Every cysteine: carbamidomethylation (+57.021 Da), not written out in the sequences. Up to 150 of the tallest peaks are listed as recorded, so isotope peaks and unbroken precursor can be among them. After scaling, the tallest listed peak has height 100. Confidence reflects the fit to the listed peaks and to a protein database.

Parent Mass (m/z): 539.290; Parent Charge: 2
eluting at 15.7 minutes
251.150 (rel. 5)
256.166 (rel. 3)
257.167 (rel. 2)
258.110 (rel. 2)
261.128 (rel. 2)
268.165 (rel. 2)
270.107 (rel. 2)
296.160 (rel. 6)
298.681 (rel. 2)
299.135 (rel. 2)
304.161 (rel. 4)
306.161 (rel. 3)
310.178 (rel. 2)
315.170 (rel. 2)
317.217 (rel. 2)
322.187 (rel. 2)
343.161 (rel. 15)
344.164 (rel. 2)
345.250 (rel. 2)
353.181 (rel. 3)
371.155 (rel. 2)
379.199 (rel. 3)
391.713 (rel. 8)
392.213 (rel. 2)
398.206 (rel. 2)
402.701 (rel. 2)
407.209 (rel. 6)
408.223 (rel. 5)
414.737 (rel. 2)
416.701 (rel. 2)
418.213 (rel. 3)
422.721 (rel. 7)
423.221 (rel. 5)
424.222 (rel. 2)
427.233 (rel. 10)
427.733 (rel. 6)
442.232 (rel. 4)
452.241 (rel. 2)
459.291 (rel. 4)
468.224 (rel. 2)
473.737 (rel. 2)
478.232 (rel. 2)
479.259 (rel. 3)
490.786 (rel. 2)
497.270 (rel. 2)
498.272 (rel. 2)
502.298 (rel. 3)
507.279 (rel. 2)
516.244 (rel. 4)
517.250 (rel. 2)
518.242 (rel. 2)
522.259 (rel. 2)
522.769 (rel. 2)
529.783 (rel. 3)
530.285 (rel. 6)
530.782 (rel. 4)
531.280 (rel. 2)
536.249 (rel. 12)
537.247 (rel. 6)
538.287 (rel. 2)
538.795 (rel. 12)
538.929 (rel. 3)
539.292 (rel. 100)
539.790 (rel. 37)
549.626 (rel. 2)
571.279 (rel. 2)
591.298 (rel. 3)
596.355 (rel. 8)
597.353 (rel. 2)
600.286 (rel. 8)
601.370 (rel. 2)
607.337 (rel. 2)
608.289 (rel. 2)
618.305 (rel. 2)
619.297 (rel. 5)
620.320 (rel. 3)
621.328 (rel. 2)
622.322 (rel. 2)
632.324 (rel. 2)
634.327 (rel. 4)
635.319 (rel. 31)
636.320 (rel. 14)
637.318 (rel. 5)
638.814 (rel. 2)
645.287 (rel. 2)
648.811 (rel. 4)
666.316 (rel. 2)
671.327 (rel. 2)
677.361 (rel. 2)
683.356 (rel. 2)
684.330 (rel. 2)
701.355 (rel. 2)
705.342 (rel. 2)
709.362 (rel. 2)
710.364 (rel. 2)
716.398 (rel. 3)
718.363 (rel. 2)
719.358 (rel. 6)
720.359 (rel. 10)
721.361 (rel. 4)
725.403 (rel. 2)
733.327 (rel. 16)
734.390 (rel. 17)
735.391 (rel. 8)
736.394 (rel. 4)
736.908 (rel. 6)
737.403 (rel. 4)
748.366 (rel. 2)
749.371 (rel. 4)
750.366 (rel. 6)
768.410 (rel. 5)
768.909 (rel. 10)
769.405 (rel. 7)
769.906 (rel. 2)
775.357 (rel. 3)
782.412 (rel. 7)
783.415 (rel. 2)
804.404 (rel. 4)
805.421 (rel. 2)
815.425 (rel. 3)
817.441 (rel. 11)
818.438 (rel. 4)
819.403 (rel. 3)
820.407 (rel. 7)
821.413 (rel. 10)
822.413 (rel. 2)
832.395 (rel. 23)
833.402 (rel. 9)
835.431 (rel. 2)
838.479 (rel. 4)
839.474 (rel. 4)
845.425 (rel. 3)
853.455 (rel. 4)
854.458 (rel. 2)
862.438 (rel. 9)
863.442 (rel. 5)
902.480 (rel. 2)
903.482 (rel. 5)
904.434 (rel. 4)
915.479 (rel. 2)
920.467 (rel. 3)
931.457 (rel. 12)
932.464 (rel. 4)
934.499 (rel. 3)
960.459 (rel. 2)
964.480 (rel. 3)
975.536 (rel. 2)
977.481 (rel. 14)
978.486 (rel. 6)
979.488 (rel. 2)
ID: (-17.03)-QLAGEHNVVK, 0.99
Modifications: cyclisation to pyroglutamate on the N-terminus
Intensity explained: 37%
Bond coverage: 8 of 9
Taxon: Myxococcus xanthus
Residues whose order the peaks leave open: Q1-L2
Peaks accounted for:
* 539.292 = prec^2
* 539.790 = prec^2 13C
* 832.395 = b8
* 733.327 = b7
* 931.457 = b9
* 427.233 = y8^2
* 833.402 = b8 13C
* 596.355 = y5
* 391.713 = y7^2
* 782.412 = y7
* 296.160 = b3
* 427.733 = y8^2 13C
* 530.285 = prec-H2O^2
* 804.404 = a8
* 932.464 = b9 13C
* 853.455 = y8
* 530.782 = prec-H2O^2 13C
* 459.291 = y4
* 353.181 = b4
* 392.213 = y7^2 13C
* 835.431 = y8-H2O
* 531.280 = prec-H2O^2 13C2
* 854.458 = y8 13C
* 298.681 = y5^2
* 783.415 = y7 13C
* 725.403 = y6
* 268.165 = a3
* 258.110 = int AGE
* 597.353 = y5 13C
* 345.250 = y3
* 416.701 = b8^2
Probable co-eluting peptide: IM(+15.99)TDVAGNIK (2+), giving b2 261.128, y5 502.298, y6 601.370, y7 716.398, y8 817.441, y9 964.480

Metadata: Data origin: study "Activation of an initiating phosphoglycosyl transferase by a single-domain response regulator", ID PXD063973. In terms of species, the sample is from Myxococcus xanthus DK 1622. Sample conditions: strain: DK1622 background; material: cells. The protein sample was treated with trypsin for digestion. For these measurements the instrument was Orbitrap Exploris 480 and fragmentation was done by HCD.